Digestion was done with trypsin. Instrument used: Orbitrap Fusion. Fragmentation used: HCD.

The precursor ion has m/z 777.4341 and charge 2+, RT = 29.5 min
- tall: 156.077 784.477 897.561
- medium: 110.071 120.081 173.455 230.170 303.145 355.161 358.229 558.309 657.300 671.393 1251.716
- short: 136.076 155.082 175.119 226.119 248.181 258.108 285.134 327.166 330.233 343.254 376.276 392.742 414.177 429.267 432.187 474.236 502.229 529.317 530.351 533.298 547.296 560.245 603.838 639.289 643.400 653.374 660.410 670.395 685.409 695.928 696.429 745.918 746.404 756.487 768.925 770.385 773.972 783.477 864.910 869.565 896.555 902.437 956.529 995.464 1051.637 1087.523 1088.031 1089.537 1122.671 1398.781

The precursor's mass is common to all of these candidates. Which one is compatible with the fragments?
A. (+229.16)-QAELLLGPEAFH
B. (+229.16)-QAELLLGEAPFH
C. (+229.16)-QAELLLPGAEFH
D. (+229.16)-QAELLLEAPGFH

Option C, (+229.16)-QAELLLPGAEFH.

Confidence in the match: 99%
Peak assignments:
- 156.077: y1+
- 303.145: y2+
- 432.187: y3+
- 560.245: y5+
- 657.300: y6+
- 770.385: y7+
- 358.229: b1+
- 429.267: b2+
- 558.309: b3+
- 671.393: b4+
- 784.477: b5+
- 897.561: b6+
- 1051.637: b8+
- 1122.671: b9+
- 1251.716: b10+
- 1398.781: b11+
- 285.134: y2-H2O+
- 414.177: y3-H2O+
- 639.289: y6-H2O+
- 330.233: a1+
- 643.400: a4+
- 756.487: a5+
- 869.565: a6+
- 155.082: int PG
- 226.119: int PGA
- 258.108: int GAE
- 355.161: int PGAE
- 502.229: int PGAEF
- 110.071: Imm-H
- 120.081: Imm-F
- 230.170: intact tag